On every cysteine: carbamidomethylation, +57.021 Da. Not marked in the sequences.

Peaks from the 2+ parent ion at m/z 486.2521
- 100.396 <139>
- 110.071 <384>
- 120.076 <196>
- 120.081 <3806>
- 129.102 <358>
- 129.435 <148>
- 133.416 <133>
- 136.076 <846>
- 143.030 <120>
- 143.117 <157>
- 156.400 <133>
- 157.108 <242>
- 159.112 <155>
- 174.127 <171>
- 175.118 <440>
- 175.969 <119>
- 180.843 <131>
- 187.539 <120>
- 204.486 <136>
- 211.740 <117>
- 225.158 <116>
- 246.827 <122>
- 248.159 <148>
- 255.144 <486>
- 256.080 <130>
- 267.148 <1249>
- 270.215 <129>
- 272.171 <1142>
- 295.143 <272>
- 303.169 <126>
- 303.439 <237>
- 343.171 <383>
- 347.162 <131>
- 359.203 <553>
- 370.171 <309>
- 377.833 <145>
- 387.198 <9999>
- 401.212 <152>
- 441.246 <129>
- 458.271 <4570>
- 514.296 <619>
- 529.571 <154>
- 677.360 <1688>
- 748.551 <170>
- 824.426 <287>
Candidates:
- FFYLEPR, almost certain, 99%
PTMs: none
Error: -1.7 ppm
Intensity explained: 36%
Bonds covered: 6 of 6
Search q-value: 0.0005
Peaks accounted for: {"120.081": "imm(F)", "136.076": "imm(Y)", "157.108": "y1-H2O+", "175.118": "y1+", "255.144": "y2-NH3+", "267.148": "a2+", "272.171": "y2+", "295.143": "b2+", "401.212": "y3+", "514.296": "y4+", "677.360": "y5+", "824.426": "y6+"}

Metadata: Protein cleavage by trypsin. Analysis was carried out on Q Exactive HF-X.